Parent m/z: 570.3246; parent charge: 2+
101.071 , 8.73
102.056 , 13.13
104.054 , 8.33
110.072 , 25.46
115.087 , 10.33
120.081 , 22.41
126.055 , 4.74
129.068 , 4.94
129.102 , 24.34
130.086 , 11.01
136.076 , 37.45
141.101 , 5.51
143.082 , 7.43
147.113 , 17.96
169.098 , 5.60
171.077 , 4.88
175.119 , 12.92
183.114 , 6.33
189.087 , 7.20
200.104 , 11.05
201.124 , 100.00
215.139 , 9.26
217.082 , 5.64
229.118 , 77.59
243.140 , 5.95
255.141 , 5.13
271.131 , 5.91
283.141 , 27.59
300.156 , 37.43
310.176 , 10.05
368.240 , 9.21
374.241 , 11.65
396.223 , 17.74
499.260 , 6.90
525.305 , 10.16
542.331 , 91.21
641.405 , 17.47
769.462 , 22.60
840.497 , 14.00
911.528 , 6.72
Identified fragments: 147.11 = y1, 374.24 = y3, 542.33 = y5, 641.41 = y6, 769.46 = y8, 840.50 = y9, 911.53 = y10, 229.12 = b2, 300.16 = b3, 499.26 = b6, 129.10 = y1-18, 130.09 = y1-17, 525.31 = y5-17, 201.12 = a2, 115.09 = int(AA-28), 141.10 = int(PA-28), 143.08 = int(AA), 169.10 = int(PA), 200.10 = int(AAG), 283.14 = int(PAN), 396.22 = int(PANL)
First choice: DLAAGAVPANLK
Probability: 99%
Molecular formula: C50H86N14O16
Calculated mass: 1138.6346 Da
Error: +0.0 ppm
Bonds covered: 7 of 11
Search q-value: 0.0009
Precursor neutral mass: 1138.635 Da
Residues the ladder does not order: D1-L2, G5-A6, P8-A9, N10-L11

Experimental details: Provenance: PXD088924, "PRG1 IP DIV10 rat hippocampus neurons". The material is from Rattus norvegicus. Conditions of this sample: material: primary hippocampal neurons, immunoprecipitate; time: 10 days in vitro. The protein sample was treated with trypsin for digestion. What were the spectra measured on? Q Exactive HF-X. Processing: isotope clusters collapsed and converted to charge 1; other peaks left as measured.